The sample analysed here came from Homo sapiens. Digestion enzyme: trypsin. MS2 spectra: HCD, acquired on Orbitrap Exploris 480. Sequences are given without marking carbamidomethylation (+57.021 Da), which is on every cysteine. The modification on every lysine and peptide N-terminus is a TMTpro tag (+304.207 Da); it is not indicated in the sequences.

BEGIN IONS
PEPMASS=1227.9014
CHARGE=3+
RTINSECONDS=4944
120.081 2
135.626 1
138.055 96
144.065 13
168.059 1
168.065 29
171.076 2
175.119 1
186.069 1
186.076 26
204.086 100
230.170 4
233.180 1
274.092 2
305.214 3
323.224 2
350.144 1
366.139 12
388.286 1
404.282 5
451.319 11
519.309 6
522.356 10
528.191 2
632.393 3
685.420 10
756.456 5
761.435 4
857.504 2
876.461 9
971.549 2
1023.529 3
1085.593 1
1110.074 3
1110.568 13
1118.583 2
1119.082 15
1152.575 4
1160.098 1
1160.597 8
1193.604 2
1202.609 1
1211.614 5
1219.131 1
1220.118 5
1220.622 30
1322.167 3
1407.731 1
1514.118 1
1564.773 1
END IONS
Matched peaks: 451.32 = y(1) | 522.36 = y(2) | 685.42 = y(3) | 756.46 = y(4) | 857.50 = y(5) | 971.55 = y(6) | 1085.59 = y(7) | 404.28 = b(1) | 519.31 = b(2) | 632.39 = b(3) | 761.44 = b(4) | 876.46 = b(5) | 1023.53 = b(6) | 1152.58 = b(7) | 138.06 = oxonium HexNAc fragment | 144.07 = oxonium HexNAc fragment | 168.07 = oxonium HexNAc-2H2O | 186.08 = oxonium HexNAc-H2O | 204.09 = oxonium HexNAc | 366.14 = oxonium HexHexNAc | 528.19 = oxonium Hex2HexNAc | 1119.08 = Y0++ | 1220.62 = Y1++ | 1322.17 = Y2++ | 120.08 = immonium F | 305.21 = tag ion
Top candidate: VDLEDFENNTAYAK, glycosylated (about 1445 Da of glycan, composition uncertain) (0.90)
Neutral mass: 3680.682 Da